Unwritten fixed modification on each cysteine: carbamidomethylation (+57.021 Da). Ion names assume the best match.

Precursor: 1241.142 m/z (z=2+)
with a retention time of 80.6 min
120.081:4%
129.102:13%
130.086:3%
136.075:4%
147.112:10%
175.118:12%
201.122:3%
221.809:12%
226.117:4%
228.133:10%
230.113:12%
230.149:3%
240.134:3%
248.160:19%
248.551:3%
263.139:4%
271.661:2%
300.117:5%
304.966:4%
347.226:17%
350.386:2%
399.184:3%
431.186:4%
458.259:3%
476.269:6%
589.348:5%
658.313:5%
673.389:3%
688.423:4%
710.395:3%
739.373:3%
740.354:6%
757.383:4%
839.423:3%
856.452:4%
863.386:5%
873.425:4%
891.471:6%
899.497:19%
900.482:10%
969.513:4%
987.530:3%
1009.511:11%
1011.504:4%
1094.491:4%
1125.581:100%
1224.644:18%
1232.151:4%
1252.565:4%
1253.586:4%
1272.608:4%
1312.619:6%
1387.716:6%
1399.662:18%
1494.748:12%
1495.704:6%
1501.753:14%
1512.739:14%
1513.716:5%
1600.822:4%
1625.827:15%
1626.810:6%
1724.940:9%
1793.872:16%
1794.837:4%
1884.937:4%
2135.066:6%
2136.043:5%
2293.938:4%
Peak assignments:
y1	147.11
y2	248.16
y3	347.23
y4	476.27
y5	589.35
y6	688.42
y9	1009.51
y12	1312.62
y13	1399.66
y14	1512.74
y15	1625.83
y16	1724.94
b2	228.13
b6	658.31
b7	757.38
b8	856.45
b17	1793.87
b20	2135.07
y1-H2O	129.10
y1-NH3	130.09
y2-H2O	230.15
y4-H2O	458.26
y14-H2O	1494.75
y14-NH3	1495.70
b7-H2O	739.37
b7-NH3	740.35
b8-NH3	839.42
precursor-H2O(2+)	1232.15
int SNTQ	431.19
Peptide matches:
  LNSNTQVVLLSATMPSDVLEVTK with a sodium ion in place of a proton (+21.982 Da); the site is not settled, 90%
From protein: Eukaryotic initiation factor 4A-I (Eif4a1, P60843)
Organism: Mus musculus

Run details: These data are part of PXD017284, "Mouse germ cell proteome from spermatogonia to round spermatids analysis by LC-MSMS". This sample is of Mus musculus origin. Sample conditions: material: male germ cells; fraction: fraction 4. Proteins were subjected to digestion with trypsin. Which instrument and fragmentation? Q Exactive HF and HCD.